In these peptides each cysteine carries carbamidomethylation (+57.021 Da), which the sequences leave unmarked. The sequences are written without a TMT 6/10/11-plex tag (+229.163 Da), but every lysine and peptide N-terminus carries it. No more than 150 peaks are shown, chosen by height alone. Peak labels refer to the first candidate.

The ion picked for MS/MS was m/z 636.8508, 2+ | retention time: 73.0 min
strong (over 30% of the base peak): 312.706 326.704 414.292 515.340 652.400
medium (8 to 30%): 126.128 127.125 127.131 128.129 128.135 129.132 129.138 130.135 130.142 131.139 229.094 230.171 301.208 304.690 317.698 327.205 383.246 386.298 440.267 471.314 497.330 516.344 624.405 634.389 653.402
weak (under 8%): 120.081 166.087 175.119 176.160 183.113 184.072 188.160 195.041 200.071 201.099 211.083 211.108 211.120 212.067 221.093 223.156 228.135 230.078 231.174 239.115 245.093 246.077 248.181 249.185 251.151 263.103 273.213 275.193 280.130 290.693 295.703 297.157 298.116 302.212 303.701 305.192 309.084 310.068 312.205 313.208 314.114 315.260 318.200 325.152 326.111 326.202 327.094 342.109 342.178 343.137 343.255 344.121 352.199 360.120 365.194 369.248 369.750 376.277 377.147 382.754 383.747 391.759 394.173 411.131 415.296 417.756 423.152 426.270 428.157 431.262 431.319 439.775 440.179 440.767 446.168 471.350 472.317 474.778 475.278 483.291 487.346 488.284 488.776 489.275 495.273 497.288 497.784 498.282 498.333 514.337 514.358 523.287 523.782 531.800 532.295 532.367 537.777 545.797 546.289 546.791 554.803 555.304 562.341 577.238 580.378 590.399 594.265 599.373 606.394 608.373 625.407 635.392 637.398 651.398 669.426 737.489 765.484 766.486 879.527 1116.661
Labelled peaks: y1+ +F 166.087, y2+ +N 280.130, y3+ +N 394.173, b1+ +A 301.208, b2+ +I 414.292, b3+ +T 515.340, b4+ +H 652.400, b4++ 326.704, b5+ +L 765.484, b5++ 383.246, b6+ +N 879.527, b6++ 440.267, b7++ +N 497.288, y2-NH3+ 263.103, y3-NH3+ 377.147, b3-H2O+ 497.330, b4-H2O+ 634.389, b4-H2O++ 317.698, b6-H2O++ 431.262, b7-H2O++ 488.284, b7-NH3++ 488.776, b8-NH3++ 545.797, a1+ 273.213, a2+ 386.298, a3+ 487.346, a4+ 624.405, a5+ 737.489, internal-NN-CO 201.099, internal-TH-CO 211.120, internal-HL-CO 223.156, internal-LN 228.135, internal-NN 229.094, internal-TH 239.115, internal-HL 251.151, internal-LNN 342.178, internal-NNN 343.137, internal-ITH 352.199, internal-HLN 365.194, Imm-F 120.081, cleaved tag 230.171, reporter ion 126.128, reporter ion 127.125, reporter ion 127.131, reporter ion 128.129, reporter ion 128.135, reporter ion 129.132, reporter ion 129.138, reporter ion 130.135, reporter ion 130.142, reporter ion 131.139, cleaved tag iso1 231.174, b1+ iso1 302.212, b4-H2O++ iso1 318.200, b4++ iso1 327.205, b5++ iso1 383.747, b2+ iso1 415.296, b6++ iso1 440.767, b7-NH3++ iso1 489.275, b3-H2O+ iso1 498.333, b3+ iso1 516.344, a4+ iso1 625.407, b4-H2O+ iso1 635.392, b4+ iso1 653.402, b5+ iso1 766.486
Putative peptide: AITHLNNNF (secure, 99%)
Modifications: only the fixed ones
Theoretical neutral mass: 1271.6825 Da
Precursor error: +3.6 ppm
Intensity explained: 72%
Cleavages seen: 8 of 8
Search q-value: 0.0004
From protein: Heterogeneous nuclear ribonucleoprotein L (Hnrnpl, Q8R081)
Protein's organism: Mus musculus
Order not fixed by the main ion series: none

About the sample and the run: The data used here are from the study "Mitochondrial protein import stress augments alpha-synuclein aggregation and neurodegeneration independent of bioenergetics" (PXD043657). Origin (species): Mus musculus. Experimental condition: material: spinal cord, Triton X-100 insoluble fraction; extract: 0.5% Triton X-100 insoluble fraction. Proteolysis was carried out with trypsin. The experiment used Orbitrap Fusion Lumos as its mass spectrometer.